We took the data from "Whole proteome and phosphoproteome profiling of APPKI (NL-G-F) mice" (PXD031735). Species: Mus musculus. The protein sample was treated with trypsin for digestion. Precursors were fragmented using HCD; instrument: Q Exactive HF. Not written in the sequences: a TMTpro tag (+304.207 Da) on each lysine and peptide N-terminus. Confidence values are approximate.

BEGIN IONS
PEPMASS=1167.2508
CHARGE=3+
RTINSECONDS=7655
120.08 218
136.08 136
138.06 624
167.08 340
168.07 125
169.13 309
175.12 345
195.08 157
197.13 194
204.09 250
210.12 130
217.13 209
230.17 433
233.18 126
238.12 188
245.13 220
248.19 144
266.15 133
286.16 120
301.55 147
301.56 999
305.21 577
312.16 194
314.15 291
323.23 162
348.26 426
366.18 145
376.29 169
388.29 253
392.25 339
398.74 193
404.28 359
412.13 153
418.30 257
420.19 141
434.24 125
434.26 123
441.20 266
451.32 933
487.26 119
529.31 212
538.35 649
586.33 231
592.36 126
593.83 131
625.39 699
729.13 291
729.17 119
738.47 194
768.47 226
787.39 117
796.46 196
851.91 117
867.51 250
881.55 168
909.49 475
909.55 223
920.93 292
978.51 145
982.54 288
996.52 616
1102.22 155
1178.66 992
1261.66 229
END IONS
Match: VSTTTDSPVS(+79.97)PAQAAS(+79.97)PFIPVDELSSK (high)
Modified residues: phosphorylation on S10 and phosphorylation on S16
Elemental formula: C135[13C]14H243N31[15N]4O56P2
Intensity explained: 43%
Cleavages seen: 11 of 26
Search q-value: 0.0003
Residues whose order the peaks leave open: S2-T3, T4-D6, P8-I19, P20-V21
Peak identities:
* 120.08 = imm. F
* 305.21 = intact tag
* 312.16 = int. PVD
* 376.29 = a1
* 404.28 = b1
* 412.13 = int. S(+79.97)PF
* 434.26 = y5++
* 441.20 = int. PVDE
* 451.32 = y1
* 538.35 = y2
* 592.36 = b3
* 625.39 = y3
* 738.47 = y4
* 867.51 = y5
* 909.49 = b6
* 978.51 = b7-H2O
* 982.54 = y6
* 996.52 = b7
* 1178.66 = y8
* 1261.66 = b10-H3PO4